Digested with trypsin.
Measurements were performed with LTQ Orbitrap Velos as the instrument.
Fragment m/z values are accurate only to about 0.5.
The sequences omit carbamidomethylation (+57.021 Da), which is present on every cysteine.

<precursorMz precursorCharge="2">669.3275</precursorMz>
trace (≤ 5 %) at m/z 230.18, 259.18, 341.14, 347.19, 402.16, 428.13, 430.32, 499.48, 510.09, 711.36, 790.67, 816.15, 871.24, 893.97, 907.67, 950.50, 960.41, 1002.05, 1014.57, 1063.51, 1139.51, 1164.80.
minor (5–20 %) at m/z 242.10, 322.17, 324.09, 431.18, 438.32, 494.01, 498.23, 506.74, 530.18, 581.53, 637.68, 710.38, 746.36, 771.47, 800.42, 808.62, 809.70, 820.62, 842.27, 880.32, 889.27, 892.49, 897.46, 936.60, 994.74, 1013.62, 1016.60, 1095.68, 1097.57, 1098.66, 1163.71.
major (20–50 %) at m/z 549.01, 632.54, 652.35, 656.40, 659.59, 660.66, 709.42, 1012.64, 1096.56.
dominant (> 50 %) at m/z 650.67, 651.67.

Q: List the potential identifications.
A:
1. IQCQVCNIFR | 0.99

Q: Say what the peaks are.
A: 242.10 = b2; 322.17 = y2; 402.16 = b3; 530.18 = b4; 549.01 = y8²⁺; 709.42 = y5; 710.38 = y5+i; 771.47 = b6-H2O; 808.62 = y6; 936.60 = y7; 1016.60 = b8; 1096.56 = y8; 1097.57 = y8+i; 1163.71 = b9; 1164.80 = b9+i

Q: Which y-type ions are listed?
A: y2, y5, y6, y7 and y8.

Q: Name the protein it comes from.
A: aspartate--tRNA ligase (POPTR_006G085400, B9HBL6, Populus trichocarpa), residues 242 to 251 (other genes whose proteins hold it: 2).